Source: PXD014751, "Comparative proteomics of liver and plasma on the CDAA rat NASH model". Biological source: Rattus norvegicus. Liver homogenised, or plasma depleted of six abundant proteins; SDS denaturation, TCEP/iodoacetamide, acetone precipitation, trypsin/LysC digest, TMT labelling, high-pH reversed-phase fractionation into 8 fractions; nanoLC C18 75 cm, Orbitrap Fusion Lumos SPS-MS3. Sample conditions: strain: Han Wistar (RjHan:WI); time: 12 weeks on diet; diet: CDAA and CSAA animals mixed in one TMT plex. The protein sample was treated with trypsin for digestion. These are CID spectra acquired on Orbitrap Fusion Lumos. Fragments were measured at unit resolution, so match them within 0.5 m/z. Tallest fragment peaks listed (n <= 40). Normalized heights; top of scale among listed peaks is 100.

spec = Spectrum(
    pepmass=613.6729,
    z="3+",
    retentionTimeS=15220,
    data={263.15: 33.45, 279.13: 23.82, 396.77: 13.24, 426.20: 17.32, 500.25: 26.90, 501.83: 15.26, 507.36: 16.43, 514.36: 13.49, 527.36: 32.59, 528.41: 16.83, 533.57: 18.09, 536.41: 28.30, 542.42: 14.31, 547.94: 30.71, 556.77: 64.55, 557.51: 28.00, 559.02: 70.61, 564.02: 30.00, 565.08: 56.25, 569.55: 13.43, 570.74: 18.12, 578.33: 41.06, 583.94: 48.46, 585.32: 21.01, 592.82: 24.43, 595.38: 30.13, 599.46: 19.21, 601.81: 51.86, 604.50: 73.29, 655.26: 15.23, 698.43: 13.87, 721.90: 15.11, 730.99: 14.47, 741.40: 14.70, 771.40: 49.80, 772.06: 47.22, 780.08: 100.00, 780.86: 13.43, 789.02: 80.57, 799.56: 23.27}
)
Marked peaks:
780.08: b12-H2O++
789.02: b12++
583.94: b9-H2O++
263.15: y2+
527.36: b8-H2O++
536.41: b8++
592.82: b9++
426.20: y3+
655.26: y5+
741.40: b5+
698.43: b11-H2O++
Matches:
- [TMT6plex]-VLEAVTQTLTQYPF | 0.85
- anything else | 0.15
PTMs: a TMT 6/10/11-plex tag on the N-terminus
Elemental formula: C83[13C]4H136N17[15N]O25
Calculated mass: 1838.0029 Da
Share of listed intensity explained: 32%
Measured neutral mass: 1837.997 Da
Peptide ends: one end was not made by the enzyme